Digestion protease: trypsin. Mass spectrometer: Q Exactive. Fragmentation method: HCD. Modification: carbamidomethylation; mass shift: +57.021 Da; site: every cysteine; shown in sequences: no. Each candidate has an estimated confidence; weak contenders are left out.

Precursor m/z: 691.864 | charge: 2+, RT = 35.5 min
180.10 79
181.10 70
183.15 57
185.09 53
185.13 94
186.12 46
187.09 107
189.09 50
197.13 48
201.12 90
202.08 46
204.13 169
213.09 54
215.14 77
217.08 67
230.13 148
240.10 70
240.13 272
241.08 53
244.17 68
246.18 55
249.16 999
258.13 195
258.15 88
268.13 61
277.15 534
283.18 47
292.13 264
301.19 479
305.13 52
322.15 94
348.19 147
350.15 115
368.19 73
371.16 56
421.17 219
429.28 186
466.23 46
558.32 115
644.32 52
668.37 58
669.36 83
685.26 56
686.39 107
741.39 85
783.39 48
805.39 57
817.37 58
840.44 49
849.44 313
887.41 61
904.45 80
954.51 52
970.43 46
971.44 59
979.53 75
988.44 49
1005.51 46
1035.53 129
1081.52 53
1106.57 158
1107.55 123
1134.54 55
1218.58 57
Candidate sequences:
1. YLAWYQEKPGK: 99%
Mods: none | Molecular formula: C67H95N15O17 | Bond coverage: 8 of 10 | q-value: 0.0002 | Neutral mass: 1381.713 Da
Peak labels: 249.16 is a2, 277.15 is b2, 301.19 is y3, 849.44 is y7, 240.13 is int(EK-H2O), 292.13 is int(YQ), 421.17 is int(YQE), 429.28 is y4, 204.13 is y2, 1106.57 is y9, 348.19 is b3, 1035.53 is y8, 350.15 is int(WY), 558.32 is y5, 686.39 is y6, 322.15 is int(WY-CO), 185.13 is int(LA), 258.15 is int(EK), 668.37 is y6-H2O, 283.18 is y3-H2O, 186.12 is y2-H2O